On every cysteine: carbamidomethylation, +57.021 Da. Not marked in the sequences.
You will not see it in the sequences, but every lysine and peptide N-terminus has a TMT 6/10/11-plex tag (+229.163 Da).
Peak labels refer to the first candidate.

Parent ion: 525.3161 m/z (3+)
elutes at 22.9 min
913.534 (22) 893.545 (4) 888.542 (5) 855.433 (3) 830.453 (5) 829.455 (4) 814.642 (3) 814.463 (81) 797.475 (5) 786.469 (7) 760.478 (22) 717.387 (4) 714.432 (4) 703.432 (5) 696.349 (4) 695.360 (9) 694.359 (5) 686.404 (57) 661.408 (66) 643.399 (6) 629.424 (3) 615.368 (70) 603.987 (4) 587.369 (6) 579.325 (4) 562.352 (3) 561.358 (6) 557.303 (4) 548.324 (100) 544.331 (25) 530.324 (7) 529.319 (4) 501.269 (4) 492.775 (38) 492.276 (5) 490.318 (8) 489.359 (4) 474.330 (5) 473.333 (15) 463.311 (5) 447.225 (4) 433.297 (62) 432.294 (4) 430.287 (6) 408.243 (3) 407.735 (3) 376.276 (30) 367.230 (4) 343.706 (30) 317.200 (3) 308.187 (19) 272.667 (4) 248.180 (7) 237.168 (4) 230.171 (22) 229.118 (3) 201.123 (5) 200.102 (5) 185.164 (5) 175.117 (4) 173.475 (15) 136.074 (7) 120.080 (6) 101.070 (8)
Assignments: 101.070 -> Imm-Q; 200.102 -> int(AQ); 201.123 -> int(ID-CO); 229.118 -> int(ID); 230.171 -> tag ion; 317.200 -> b1; 376.276 -> y1; 430.287 -> b2; 433.297 -> y2; 544.331 -> b3; 548.324 -> y3; 587.369 -> a4; 615.368 -> b4; 643.399 -> y4-H2O; 661.408 -> y4; 686.404 -> b5; 760.478 -> y5; 786.469 -> a6; 814.463 -> b6; 888.542 -> y6; 913.534 -> b7
Peptide candidates:
  SINAAQVIDGK (0.99)
Modifications: only the fixed ones | Calculated monoisotopic mass: 1572.9241 Da | Precursor mass error: +1.5 ppm | Matched intensity: 68% | Cleavages seen: 10 of 10 | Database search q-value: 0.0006 | From protein: Uncharacterized protein (CHLRE_11g475150v5, A8JFQ9) | Residues: 228-238 | Organism: Chlamydomonas reinhardtii | Measured neutral mass: 1572.926 Da | Peptide ends: one end was not made by the enzyme

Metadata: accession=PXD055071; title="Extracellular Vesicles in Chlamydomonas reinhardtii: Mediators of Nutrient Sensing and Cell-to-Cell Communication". The specimen is from Chlamydomonas reinhardtii. Experimental condition: material: extracellular vesicles from culture medium. The digestion used trypsin. Run on Orbitrap Fusion, fragmented with HCD.